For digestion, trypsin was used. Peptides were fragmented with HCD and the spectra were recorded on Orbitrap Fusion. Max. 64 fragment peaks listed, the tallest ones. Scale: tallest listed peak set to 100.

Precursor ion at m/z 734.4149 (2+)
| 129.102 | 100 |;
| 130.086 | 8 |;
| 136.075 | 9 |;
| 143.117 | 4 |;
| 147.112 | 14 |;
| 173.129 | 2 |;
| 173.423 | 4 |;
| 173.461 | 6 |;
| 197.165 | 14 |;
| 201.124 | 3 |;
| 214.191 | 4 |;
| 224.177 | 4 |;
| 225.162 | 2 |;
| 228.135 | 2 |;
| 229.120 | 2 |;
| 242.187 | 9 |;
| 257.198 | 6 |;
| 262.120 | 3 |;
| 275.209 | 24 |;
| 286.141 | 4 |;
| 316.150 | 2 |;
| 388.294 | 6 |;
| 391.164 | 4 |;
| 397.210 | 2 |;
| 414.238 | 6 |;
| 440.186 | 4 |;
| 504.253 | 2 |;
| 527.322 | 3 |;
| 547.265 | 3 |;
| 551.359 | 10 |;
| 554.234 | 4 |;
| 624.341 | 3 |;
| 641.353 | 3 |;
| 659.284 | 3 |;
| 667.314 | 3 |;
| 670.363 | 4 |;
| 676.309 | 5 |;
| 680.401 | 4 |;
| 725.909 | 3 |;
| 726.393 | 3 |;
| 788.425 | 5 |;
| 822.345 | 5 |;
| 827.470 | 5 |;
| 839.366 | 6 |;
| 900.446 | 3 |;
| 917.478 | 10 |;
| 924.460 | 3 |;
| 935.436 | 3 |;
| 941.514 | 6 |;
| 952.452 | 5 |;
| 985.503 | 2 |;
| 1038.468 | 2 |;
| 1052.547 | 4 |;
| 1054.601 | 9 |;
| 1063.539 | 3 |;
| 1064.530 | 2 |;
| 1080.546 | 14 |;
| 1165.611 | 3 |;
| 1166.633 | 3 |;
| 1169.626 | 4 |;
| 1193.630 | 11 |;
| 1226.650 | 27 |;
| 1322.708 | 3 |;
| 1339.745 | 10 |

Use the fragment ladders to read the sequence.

The neutral mass of the precursor (m/z 734.4149, 2+) is 1466.815 Da.

Beginning at water plus a proton (19.018), read the y ions from the C-terminus:
y1 147.112: +128.094 = K
y2 275.209: +128.097 = K
y3 388.294: +113.085 = L/I
y4 551.359: +163.065 = Y
y5 680.401: +129.042 = E
y6 827.470: +147.069 = F
y7 941.514: +114.044 = N
y8 1054.601: +113.087 = L/I
y9 1169.626: +115.025 = D
y10 1226.650: +57.024 = G
y11 1339.745: +113.095 = L/I
MH+ exceeds the last y ion by 128.08, corresponding to K

b ladder as read from the N-terminus, with a proton (1.007) as the base:
b2 242.187: +241.180 = a gap that fits K + L/I (order open)
b4 414.238: +172.051 = a gap that fits D + G (order open)
b5 527.322: +113.084 = L/I
b? 917.478: +390.156 = an open gap
b? 1080.546: +163.068 = Y
b? 1193.630: +113.084 = L/I
What remains between the final b ion and the whole peptide (MH+, less water)? 256.18 = tentatively K + K

So the match is KIGDLNFEYIKK, and its mass works out to 1466.813 Da. The masses do not tell L from I, so that choice is not read from the ladders.

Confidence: secure
Fragment annotation: 129.102: y1-H2O, 130.086: y1-NH3, 136.075: immonium Y, 147.112: y1, 201.124: internal-DL-CO, 214.191: a2, 224.177: b2-H2O, 225.162: b2-NH3, 228.135: internal-LN, 229.120: internal-DL, 242.187: b2, 257.198: y2-H2O, 262.120: internal-NF, 275.209: y2, 286.141: internal-IGD, 388.294: y3, 391.164: internal-NFE, 397.210: b4-NH3, 414.238: b4, 440.186: internal-FEY, 527.322: b5, 551.359: y4, 624.341: b6-NH3, 670.363: y11^2, 680.401: y5, 725.909: prec-NH3^2, 827.470: y6, 900.446: b8-NH3, 917.478: b8, 941.514: y7, 1052.547: a9, 1054.601: y8, 1080.546: b9, 1169.626: y9, 1193.630: b10, 1226.650: y10, 1322.708: y11-NH3, 1339.745: y11